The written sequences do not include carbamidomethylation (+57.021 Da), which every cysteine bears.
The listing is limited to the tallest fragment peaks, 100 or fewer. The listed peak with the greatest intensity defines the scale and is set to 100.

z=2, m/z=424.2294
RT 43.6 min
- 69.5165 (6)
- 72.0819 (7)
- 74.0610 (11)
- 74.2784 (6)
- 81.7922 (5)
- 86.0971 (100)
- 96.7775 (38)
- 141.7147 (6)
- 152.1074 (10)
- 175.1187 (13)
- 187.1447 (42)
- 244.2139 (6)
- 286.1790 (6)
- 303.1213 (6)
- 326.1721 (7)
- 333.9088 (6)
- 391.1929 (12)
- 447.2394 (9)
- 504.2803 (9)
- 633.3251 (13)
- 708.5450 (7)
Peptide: LTELTDR, probability 98%
Elemental formula: C35H62N10O14 | Matched intensity: 64% | Protein match: tRNA nuclease WapA (wapA, Q07833) | Observed mass: 846.444 Da | Residues whose order the peaks leave open: L1-T2, T5-D6
Ions assigned:
  175.1187 y1 +R
  391.1929 y3 +TD
  504.2803 y4 +L
  633.3251 y5 +E
  326.1721 b3-18
  187.1447 a2
  74.0610 imm(T)
  86.0971 imm(L/I)

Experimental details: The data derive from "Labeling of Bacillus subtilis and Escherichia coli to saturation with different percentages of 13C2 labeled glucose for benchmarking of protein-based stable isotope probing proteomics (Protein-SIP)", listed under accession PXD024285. Species listed for the study: Escherichia coli and Bacillus subtilis subsp. subtilis 6051-HGW. Sample details: strain: ATCC 6051; material: cells; medium: Bacillus minimal medium with glucose; treatment: glucose-2-13C labeling; dose: 0% 13C2 glucose (natural abundance). Proteins were subjected to digestion with trypsin. Run on Q Exactive Plus, fragmented with HCD.